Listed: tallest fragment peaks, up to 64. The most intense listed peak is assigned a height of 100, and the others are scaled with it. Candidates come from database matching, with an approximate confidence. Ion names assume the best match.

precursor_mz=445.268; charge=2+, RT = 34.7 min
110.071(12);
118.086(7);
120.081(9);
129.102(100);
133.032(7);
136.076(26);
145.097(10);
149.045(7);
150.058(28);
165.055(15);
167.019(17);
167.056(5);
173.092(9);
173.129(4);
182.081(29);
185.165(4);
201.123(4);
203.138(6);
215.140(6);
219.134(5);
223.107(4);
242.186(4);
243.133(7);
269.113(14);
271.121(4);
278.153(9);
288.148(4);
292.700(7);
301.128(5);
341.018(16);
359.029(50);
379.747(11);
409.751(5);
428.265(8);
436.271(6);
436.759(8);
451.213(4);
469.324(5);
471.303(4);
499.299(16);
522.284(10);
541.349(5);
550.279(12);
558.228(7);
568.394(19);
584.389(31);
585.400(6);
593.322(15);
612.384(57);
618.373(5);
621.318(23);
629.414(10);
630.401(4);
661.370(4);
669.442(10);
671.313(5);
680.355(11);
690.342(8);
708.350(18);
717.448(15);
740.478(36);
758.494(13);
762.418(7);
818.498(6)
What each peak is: {"150.058": "y1", "278.153": "y2", "618.373": "y5", "717.448": "y6", "818.498": "y7", "409.751": "y7(2+)", "173.092": "b2", "428.265": "b4", "499.299": "b5", "612.384": "b6", "740.478": "b7", "145.097": "a2", "471.303": "a5", "584.389": "a6", "436.759": "prec-NH3(2+)", "469.324": "internal RALK"}
Candidates:
1. ATVRALKM (prob. 99%)
Modified residues: none
Explained intensity: 30%
Measured neutral mass: 888.521 Da
Stretches of unproven order: none

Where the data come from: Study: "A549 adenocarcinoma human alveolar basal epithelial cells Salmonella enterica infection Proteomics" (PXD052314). Species in the dataset: Escherichia coli and Homo sapiens. Sample conditions: strain: A549; material: cells. Which protease was used? None; the peptides were measured undigested. Spectra were recorded on Orbitrap Exploris 480 using HCD fragmentation.